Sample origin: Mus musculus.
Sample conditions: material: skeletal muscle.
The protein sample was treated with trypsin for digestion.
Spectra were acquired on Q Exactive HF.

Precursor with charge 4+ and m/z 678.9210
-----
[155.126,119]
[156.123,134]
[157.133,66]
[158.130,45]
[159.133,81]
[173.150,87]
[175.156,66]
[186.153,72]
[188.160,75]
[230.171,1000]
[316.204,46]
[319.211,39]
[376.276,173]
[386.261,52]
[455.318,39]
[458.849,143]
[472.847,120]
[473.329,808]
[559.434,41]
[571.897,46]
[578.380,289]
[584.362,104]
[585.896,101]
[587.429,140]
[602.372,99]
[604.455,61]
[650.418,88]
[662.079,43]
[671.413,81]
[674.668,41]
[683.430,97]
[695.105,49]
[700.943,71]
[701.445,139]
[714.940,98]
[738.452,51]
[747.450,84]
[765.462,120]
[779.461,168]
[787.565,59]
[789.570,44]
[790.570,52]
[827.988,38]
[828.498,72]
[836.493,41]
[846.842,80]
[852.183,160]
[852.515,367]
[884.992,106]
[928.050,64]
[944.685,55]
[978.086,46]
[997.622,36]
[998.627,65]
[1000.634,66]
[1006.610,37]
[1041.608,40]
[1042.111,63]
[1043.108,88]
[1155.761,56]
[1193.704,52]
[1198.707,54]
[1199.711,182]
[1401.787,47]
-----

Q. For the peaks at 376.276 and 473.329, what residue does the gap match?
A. The gap equals 97.053 and corresponds to proline (P), which has a residue mass of 97.053.

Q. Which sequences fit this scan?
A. [TMT6plex]-K[TMT6plex]K[TMT6plex]PEEEEPK[TMT6plex]VEPK[TMT6plex]
Confidence: 99%

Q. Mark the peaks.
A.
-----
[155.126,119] [?]
[156.123,134] [?]
[157.133,66] [?]
[158.130,45] [?]
[159.133,81] [?]
[173.150,87] [?]
[175.156,66] [?]
[186.153,72] [?]
[188.160,75] [?]
[230.171,1000] [tag ion]
[316.204,46] [?]
[319.211,39] [?]
[376.276,173] [y1]
[386.261,52] [?]
[455.318,39] [y2-18]
[458.849,143] [?]
[472.847,120] [b2^2+]
[473.329,808] [y2]
[559.434,41] [a1]
[571.897,46] [?]
[578.380,289] [y6^2+]
[584.362,104] [y3-18]
[585.896,101] [b4^2+]
[587.429,140] [b1]
[602.372,99] [y3]
[604.455,61] [?]
[650.418,88] [b5^2+]
[662.079,43] [?]
[671.413,81] [b9^3+]
[674.668,41] [prec-17^4+]
[683.430,97] [y4-18]
[695.105,49] [?]
[700.943,71] [?]
[701.445,139] [y4]
[714.940,98] [b6^2+]
[738.452,51] [?]
[747.450,84] [b11^3+]
[765.462,120] [?]
[779.461,168] [b7^2+]
[787.565,59] [?]
[789.570,44] [?]
[790.570,52] [?]
[827.988,38] [b8^2+]
[828.498,72] [?]
[836.493,41] [?]
[846.842,80] [?]
[852.183,160] [?]
[852.515,367] [?]
[884.992,106] [y11^2+]
[928.050,64] [?]
[944.685,55] [b2]
[978.086,46] [?]
[997.622,36] [?]
[998.627,65] [?]
[1000.634,66] [?]
[1006.610,37] [b9^2+]
[1041.608,40] [?]
[1042.111,63] [?]
[1043.108,88] [?]
[1155.761,56] [y6]
[1193.704,52] [?]
[1198.707,54] [?]
[1199.711,182] [?]
[1401.787,47] [?]
-----

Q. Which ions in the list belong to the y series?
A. y1, y2, y3, y4, y6 and y11.

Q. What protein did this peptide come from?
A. Titin (Ttn, A2ASS6), residues 12746 to 12758.

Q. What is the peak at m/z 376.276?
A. The identity of the m/z 376.276 peak is y1: the last residue (K), charge 1+.

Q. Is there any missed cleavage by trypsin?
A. The enzyme failed to cut after K1 and K9, giving a count of 2.